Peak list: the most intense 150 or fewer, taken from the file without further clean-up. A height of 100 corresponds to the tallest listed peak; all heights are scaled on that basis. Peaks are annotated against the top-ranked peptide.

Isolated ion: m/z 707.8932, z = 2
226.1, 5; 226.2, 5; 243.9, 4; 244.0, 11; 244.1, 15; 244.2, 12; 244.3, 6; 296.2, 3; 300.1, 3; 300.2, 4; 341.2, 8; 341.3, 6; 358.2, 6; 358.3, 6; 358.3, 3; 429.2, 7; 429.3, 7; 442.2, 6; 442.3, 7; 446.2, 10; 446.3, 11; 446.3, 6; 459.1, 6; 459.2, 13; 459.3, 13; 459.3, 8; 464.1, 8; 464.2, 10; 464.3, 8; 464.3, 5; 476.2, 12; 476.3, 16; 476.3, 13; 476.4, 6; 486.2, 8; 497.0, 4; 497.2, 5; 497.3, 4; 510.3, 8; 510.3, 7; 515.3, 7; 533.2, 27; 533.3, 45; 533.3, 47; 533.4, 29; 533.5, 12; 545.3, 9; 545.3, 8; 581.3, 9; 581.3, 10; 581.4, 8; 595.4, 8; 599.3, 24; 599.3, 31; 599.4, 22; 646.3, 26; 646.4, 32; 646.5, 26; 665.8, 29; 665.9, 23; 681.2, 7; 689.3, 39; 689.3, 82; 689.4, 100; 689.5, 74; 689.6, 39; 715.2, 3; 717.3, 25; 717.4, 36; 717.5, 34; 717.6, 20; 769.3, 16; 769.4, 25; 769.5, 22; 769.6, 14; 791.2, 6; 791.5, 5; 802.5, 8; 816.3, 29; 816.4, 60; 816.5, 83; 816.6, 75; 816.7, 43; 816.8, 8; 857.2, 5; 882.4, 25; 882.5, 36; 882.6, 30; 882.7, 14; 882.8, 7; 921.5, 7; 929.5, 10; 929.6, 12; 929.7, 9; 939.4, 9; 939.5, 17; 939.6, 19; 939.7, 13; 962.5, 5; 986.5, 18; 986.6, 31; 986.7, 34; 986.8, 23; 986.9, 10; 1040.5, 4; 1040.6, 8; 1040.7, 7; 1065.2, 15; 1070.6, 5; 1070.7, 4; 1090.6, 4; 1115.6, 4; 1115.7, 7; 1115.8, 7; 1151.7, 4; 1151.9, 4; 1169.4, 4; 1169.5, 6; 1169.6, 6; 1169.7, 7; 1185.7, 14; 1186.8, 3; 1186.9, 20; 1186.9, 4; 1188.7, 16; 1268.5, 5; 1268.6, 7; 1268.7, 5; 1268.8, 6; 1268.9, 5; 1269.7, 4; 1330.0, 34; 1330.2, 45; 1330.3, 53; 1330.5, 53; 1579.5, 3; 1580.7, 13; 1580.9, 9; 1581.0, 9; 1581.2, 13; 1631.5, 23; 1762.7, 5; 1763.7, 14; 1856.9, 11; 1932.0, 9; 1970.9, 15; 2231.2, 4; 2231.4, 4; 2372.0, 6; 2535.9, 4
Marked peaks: 300.2: b3; 358.3: y3-NH3; 429.2: b4; 459.3: y4-NH3; 476.3: y4; 486.2: b5; 515.3: y5-H2O; 533.3: y5; 581.3: b6-H2O; 599.3: b6; 646.4: y6; 717.4: y7; 769.4: b8; 816.5: y8; 882.5: b9; 921.5: b10-H2O; 929.6: y9; 939.6: b10; 986.7: y10; 1040.6: b11; 1115.7: y11; 1151.7: b12-H2O; 1169.5: b12; 1186.9: y12; 1268.6: b13
Putative peptide: LDAEGIVAIGTEVK
Probability: 0.99
Molecular formula: C62H107N15O22
Error: +0.2 ppm
Intensity explained: 20%
Bond coverage: 12 of 13
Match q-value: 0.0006
From protein: DNA-directed RNA polymerase subunit beta (rpoB, Q6MRX6)
Location: 895-908
Precursor neutral mass: 1413.772 Da
Specificity: one end was not made by the enzyme

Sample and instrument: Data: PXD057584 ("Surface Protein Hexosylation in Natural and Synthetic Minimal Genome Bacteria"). The study covers Mycoplasmoides genitalium G37 and Mycoplasma mycoides subsp. capri str. GM12. Sample conditions: strain: JCVI-Syn3A; material: membrane-enriched cell fraction; genotype: synthetic minimal genome; medium: SP4 medium with 3 mg/mL maltose; time: stationary phase; extract: trypsin/Lys-C digest, C18 cleanup. The protease used was trypsin. Analysis was carried out on LTQ Orbitrap Velos Pro. MS2 resolution: low (0.5 m/z tolerance).